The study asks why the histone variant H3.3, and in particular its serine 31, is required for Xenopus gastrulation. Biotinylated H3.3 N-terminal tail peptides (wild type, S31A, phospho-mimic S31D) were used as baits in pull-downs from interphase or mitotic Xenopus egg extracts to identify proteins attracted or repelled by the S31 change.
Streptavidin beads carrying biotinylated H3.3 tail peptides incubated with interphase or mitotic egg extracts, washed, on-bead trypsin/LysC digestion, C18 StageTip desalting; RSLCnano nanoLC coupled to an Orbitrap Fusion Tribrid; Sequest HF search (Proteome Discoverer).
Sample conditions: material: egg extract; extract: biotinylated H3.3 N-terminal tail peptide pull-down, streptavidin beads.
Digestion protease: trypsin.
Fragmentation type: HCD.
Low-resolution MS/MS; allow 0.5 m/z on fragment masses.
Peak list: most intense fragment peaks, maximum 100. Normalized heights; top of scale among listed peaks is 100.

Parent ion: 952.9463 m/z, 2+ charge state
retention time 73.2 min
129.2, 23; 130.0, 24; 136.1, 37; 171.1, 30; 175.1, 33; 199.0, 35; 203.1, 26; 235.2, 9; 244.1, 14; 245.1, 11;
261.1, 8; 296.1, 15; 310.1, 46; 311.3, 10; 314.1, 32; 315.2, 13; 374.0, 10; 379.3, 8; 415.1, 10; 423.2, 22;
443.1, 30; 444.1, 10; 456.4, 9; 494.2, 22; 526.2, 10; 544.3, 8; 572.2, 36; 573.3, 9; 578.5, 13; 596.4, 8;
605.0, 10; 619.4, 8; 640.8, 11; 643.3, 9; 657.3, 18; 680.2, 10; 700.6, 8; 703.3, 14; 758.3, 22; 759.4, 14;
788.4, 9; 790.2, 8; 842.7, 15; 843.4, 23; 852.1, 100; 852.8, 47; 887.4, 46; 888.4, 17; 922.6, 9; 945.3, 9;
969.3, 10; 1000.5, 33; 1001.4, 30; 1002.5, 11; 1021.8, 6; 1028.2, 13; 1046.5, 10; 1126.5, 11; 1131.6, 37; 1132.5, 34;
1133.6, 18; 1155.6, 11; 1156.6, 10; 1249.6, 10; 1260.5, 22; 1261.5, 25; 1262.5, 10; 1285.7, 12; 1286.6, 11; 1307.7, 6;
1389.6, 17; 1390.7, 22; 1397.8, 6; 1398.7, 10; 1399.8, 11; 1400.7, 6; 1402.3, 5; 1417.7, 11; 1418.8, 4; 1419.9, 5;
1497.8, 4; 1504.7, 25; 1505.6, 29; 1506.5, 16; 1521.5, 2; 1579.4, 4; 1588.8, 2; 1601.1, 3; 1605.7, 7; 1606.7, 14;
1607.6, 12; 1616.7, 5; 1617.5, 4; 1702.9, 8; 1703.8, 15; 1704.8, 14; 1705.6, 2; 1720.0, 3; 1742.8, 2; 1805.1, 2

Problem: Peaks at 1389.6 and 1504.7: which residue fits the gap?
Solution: The step is 115.1; aspartate (D) has residue mass 115.0 and matches it.

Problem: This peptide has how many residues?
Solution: Residues: 16.

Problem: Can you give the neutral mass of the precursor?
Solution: 1903.878 Da, the result of (m/z minus 1.00728) times 2.

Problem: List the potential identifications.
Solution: TTPTDEEMLETYALYK [99%]

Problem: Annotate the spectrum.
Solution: 852.1 is y14++, 887.4 is y7, 310.1 is y2, 136.1 is imm(Y), 1131.6 is y9, 175.1 is a2, 1000.5 is y8, 203.1 is b2, 1504.7 is y12, 130.0 is y1-NH3, 129.2 is y1-H2O, 758.3 is y6, 1260.5 is y10, 423.2 is y3, 494.2 is y4, 657.3 is y5, 888.4 is y7 iso1, 1389.6 is y11, 759.4 is y6 iso1, 1702.9 is y14, 1605.7 is y13, 1588.8 is y13-NH3

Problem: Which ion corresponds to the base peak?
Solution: m/z 852.1 corresponds to y14++, i.e. the last 14 residues (PTDEEMLETYALYK), charge 2+.

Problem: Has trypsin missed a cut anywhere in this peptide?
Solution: It has none.

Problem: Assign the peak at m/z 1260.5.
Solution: m/z 1260.5 = y10; the last 10 residues (EMLETYALYK), charge 1+.